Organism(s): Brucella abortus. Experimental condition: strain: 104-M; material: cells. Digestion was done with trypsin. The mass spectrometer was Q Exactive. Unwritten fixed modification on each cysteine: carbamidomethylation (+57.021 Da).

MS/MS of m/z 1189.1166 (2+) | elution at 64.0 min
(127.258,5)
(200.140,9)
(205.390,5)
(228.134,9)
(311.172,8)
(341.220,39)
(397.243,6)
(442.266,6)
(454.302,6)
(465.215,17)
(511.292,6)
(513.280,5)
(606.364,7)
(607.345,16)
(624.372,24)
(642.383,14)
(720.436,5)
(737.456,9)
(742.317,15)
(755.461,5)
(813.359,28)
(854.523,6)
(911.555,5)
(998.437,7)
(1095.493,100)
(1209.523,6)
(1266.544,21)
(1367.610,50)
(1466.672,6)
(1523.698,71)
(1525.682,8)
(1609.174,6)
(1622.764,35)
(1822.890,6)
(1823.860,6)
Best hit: IINITSIVGVTGNPGQANYCASK
Probability correct: 0.99
Modified residues: only the fixed ones; Molecular formula: C102H169N29O34S; Monoisotopic mass: 2376.2107 Da; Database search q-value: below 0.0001; Observed mass: 2376.219 Da
Fragment assignments: 1095.493 y10+, 1523.698 y15+, 1367.610 y13+, 341.220 b3+, 1622.764 y16+, 813.359 y7+, 624.372 b6-H2O+, 1266.544 y12+, 465.215 y4+, 742.317 y6+, 642.383 b6+, 737.456 b7-H2O+, 200.140 internal IN-CO, 228.134 internal IN, 998.437 y9+, 1466.672 y14+, 454.302 b4+, 1822.890 y18+, 1209.523 y11+, 854.523 b8+, 442.266 internal INIT, 911.555 b9+, 755.461 b7+